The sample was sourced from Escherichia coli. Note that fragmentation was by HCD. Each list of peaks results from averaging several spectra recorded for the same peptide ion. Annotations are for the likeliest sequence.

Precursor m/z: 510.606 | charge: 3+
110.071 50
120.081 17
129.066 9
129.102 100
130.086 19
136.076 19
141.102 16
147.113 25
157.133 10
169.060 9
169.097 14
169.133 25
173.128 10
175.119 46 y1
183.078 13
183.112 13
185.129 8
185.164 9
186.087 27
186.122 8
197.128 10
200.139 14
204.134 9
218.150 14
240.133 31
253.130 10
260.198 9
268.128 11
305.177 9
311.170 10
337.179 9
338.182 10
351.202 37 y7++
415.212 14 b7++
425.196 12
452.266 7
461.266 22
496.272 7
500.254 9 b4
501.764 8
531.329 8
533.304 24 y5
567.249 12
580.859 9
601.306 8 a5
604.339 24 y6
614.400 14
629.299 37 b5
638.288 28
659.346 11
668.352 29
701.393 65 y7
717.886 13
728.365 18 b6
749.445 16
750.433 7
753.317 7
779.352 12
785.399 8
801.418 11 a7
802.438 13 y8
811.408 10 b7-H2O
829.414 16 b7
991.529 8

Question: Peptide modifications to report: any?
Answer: None.

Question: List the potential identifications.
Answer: SRQQEVTPAGTSIR
Confidence: 99%

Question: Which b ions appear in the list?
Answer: b4, b5, b6 and b7.